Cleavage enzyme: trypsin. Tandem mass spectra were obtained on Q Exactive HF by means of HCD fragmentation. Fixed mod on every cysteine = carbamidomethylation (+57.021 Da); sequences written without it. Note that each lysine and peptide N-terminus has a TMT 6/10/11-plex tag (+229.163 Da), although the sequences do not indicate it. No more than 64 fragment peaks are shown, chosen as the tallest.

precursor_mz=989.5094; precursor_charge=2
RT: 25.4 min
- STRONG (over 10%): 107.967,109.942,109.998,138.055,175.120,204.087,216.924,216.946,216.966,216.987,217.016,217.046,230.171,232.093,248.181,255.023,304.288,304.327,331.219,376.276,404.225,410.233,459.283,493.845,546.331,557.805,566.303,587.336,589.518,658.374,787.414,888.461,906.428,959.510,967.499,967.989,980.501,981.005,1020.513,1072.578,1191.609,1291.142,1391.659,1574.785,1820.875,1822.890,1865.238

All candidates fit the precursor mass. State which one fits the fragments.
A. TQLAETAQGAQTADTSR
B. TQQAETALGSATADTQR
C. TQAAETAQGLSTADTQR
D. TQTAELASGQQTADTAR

B; TQQAETALGSATADTQR. b and y ion matches: 5 for A, 14 for B, 5 for C and 3 for D.

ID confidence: high
Peak identities: y1 175.120, y3 404.225, y9 906.428, y12 1191.609, y14 1391.659, b1 331.219, b2 459.283, b3 587.336, b4 658.374, b5 787.414, b6 888.461, b7 959.510, b8 1072.578, b14 1574.785, precursor-H2O++ 980.501, precursor-NH3++ 981.005, cleaved tag 230.171